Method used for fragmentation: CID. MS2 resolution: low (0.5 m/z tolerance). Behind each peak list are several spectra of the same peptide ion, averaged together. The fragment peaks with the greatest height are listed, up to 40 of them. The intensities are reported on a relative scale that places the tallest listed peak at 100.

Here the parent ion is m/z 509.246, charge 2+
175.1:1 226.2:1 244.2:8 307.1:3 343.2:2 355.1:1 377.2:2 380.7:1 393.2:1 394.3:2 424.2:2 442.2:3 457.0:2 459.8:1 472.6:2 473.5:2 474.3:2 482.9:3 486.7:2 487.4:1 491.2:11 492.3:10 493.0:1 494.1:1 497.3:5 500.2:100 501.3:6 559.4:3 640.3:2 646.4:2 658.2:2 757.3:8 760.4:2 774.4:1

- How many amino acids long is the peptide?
  Number of residues: 9.

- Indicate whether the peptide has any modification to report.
  None to report.

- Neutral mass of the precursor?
  1016.477 Da; that is (m/z − 1.00728) times 2.

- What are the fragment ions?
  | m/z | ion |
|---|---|
| 244.2 | y2+ |
| 343.2 | y3+ |
| 442.2 | b4-NH3+ |
| 500.2 | p-H2O++ |
| 559.4 | y5+ |
| 757.3 | b7-NH3+ |
| 760.4 | y7+ |
| 774.4 | b7+ |

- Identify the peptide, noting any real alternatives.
  #1 QENSSEVPK	99%

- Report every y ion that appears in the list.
  y2, y3, y5 and y7.

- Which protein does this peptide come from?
  La protein homolog (sla1, P87058), residues 17 to 25.

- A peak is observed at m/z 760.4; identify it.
  Peak at m/z 760.4, assigned y7+: the last 7 residues (NSSEVPK), charge 1+.

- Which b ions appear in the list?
  b7.